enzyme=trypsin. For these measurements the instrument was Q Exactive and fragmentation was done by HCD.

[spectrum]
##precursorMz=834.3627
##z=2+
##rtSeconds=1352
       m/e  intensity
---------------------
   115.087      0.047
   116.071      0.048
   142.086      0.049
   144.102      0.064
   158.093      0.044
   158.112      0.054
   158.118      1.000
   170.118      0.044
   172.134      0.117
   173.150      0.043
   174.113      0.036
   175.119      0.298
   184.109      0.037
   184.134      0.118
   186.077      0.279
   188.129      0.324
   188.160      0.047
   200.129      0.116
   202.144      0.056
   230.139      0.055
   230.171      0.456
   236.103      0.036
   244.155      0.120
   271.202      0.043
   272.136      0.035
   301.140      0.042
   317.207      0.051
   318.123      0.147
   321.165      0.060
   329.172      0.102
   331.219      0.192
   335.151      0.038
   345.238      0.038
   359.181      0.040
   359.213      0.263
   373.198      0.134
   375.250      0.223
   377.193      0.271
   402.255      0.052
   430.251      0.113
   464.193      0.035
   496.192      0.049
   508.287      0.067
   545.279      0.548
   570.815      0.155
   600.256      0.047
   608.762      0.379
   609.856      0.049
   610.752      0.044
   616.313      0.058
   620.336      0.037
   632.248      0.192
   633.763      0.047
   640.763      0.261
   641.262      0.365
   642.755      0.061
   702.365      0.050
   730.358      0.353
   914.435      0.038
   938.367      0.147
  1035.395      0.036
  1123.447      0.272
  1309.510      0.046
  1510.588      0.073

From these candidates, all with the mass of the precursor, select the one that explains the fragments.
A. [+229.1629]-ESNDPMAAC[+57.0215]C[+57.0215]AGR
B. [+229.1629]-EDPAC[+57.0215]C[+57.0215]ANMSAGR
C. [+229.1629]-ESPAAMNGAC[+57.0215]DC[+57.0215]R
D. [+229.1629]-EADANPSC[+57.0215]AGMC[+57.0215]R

Selected: D, [+229.1629]-EADANPSC[+57.0215]AGMC[+57.0215]R.

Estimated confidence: firm
Assigned peaks:
- 545.28: b3
- 230.17: whole tag
- 730.36: b5
- 175.12: y1
- 1123.45: y10
- 359.21: b1
- 331.22: a1
- 938.37: y8
- 318.12: y2-NH3
- 430.25: b2
- 616.31: b4
- 402.26: a2
- 702.37: a5
- 1309.51: y12
- 158.09: y1-NH3
- 914.44: b7
- 335.15: y2